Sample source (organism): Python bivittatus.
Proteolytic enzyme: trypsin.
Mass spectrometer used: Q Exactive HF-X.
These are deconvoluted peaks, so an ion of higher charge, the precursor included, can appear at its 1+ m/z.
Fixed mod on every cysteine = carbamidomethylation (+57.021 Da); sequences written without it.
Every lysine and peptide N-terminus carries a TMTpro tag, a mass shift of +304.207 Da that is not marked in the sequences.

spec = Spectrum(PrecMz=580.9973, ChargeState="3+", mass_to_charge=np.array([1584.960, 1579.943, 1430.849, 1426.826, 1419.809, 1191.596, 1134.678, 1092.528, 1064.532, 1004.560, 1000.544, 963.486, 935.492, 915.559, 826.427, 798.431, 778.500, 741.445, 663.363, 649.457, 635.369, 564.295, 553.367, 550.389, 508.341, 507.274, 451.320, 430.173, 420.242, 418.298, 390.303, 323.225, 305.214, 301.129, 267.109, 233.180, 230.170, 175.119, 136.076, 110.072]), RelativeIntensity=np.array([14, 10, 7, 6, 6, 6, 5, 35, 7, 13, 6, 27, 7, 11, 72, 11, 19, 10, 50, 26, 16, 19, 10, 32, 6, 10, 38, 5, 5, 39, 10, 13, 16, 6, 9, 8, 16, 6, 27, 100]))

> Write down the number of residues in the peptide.
Number of residues: 10.

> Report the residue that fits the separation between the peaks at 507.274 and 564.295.
Observed difference: 57.021. Matching residue: glycine (G). Residue mass: 57.021.

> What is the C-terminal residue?
The residue is lysine (K).

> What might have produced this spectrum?
SDGVYHEVVK (prob. 98%)

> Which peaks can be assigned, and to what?
110.07: imm(H)
136.08: imm(Y)
267.11: int(HE)
301.13: int(YH)
305.21: whole tag
430.17: int(YHE)
451.32: y(1)
507.27: b(2)
550.39: y(2)
564.30: b(3)
635.37: a(4)
649.46: y(3)
663.36: b(4)
778.50: y(4)
798.43: a(5)
826.43: b(5)
915.56: y(5)
935.49: a(6)
963.49: b(6)
1064.53: a(7)
1092.53: b(7)
1191.60: b(8)

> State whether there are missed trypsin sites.
No missed sites.